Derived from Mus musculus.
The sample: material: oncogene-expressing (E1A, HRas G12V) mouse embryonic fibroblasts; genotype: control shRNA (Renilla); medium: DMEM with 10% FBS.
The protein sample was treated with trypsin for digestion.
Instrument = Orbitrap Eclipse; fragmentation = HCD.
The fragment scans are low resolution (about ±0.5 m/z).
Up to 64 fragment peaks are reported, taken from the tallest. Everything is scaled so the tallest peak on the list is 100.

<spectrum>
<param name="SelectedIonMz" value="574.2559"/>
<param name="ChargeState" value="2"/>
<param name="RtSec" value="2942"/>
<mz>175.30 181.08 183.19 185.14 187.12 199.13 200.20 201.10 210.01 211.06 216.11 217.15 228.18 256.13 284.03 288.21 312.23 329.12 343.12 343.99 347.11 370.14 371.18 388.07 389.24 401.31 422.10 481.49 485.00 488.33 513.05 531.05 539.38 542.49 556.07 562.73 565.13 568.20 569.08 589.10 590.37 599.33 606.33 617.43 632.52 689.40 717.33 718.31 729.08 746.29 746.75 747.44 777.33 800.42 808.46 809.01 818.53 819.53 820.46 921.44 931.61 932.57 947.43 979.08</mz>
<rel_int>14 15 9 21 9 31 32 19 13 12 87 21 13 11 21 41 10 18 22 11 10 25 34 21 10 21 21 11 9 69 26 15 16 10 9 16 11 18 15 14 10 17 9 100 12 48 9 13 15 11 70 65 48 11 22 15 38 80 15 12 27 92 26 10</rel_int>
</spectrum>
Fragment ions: 175.30 (y1), 256.13 (a3), 284.03 (b3), 288.21 (y2), 343.12 (a4), 371.18 (b4), 401.31 (y3), 488.33 (y4), 531.05 (b5), 565.13 (precursor-H2O++), 599.33 (y5-H2O), 617.43 (y5), 747.44 (b7), 777.33 (y6)
Rank 1: [Gln->pyro-Glu]-QGDSC[Carbamidomethyl]ESIIR (firm)
Calculated monoisotopic mass: 1146.4975 Da
Matched intensity: 31%
Bond coverage: 7 of 9
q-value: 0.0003
Order not shown by the fragments: Q1-D3